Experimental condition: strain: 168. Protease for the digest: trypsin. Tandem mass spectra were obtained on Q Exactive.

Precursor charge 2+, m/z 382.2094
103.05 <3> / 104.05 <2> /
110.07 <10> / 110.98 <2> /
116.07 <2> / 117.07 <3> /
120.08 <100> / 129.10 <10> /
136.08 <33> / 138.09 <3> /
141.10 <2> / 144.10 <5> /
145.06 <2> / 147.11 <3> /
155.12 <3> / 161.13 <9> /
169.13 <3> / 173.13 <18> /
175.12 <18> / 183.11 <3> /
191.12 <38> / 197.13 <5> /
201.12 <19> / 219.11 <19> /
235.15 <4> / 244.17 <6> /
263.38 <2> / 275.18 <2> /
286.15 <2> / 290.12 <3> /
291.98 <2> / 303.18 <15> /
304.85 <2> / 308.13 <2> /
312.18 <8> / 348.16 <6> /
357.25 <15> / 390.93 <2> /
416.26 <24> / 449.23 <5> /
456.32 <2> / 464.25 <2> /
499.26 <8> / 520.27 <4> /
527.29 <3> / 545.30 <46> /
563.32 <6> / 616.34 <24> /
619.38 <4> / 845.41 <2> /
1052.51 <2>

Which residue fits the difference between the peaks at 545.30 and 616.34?
The two peaks differ by 71.04; this matches alanine (A), residue mass 71.04.

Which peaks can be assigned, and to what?
120.08 (imm(F)), 545.30 (y5), 191.12 (a2), 416.26 (y4), 616.34 (y6), 219.11 (b2), 175.12 (y1), 303.18 (y3), 348.16 (b3), 527.29 (y5-H2O), 286.15 (y3-NH3)

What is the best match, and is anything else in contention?
FAELGAR [high]

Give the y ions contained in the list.
y1, y3, y4, y5 and y6.

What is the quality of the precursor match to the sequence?
Calculation gives m/z 382.2085, hence an error of +2.4 ppm.

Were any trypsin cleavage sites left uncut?
The peptide contains none.